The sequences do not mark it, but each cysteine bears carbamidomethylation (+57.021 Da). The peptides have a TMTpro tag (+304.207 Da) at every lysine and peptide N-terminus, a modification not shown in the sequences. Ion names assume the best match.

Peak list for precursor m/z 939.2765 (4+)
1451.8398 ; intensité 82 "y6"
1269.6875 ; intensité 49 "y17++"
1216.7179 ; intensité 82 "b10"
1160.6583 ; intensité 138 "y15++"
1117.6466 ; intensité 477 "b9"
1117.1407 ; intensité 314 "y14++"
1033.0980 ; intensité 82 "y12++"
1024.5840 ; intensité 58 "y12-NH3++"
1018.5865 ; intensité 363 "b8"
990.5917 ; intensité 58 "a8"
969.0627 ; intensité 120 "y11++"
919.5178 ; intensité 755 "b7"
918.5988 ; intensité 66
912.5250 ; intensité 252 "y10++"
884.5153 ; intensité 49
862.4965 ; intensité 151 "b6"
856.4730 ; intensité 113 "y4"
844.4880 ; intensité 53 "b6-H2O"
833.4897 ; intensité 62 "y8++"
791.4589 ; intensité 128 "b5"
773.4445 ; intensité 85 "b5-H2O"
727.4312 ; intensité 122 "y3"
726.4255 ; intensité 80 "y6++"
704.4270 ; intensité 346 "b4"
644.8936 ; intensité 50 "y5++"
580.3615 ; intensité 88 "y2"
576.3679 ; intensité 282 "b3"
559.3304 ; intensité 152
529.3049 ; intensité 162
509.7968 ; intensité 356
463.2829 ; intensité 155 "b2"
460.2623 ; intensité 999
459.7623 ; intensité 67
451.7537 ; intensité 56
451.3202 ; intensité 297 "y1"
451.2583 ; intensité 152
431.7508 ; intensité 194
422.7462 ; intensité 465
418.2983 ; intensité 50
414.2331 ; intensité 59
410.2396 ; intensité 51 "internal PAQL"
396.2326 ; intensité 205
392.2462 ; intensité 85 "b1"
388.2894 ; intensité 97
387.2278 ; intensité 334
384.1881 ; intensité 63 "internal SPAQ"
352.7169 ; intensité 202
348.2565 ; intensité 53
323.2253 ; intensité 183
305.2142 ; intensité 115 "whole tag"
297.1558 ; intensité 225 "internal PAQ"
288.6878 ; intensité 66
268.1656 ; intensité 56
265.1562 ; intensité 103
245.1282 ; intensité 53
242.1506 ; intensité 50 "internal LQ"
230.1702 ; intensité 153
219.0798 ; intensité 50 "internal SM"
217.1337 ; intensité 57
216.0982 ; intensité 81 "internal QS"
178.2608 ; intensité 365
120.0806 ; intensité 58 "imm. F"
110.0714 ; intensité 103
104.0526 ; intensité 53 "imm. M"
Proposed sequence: SALQSAGVVVSMSPAQLGTTIYKEFEK, 99%
Molecular formula: C150[13C]21H280N34[15N]6O50S
Monoisotopic mass: 3753.0844 Da
Matched intensity: 54%
Cleavages seen: 22 of 26
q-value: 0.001
Protein match: Succinate--CoA ligase [ADP/GDP-forming] subunit alpha, mitochondrial (Suclg1, Q9WUM5)
Residues: 316-342
Residues the ladder does not order: S11-M12, P14-A15, G18-T19, T20-I21

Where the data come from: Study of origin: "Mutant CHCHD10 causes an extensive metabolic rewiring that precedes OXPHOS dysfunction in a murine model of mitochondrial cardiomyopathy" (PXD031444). The specimen is from Mus musculus. Conditions of this sample: material: heart. The peptides come from proteins digested with trypsin. Fragment spectra were generated by HCD and measured on Orbitrap Fusion Lumos.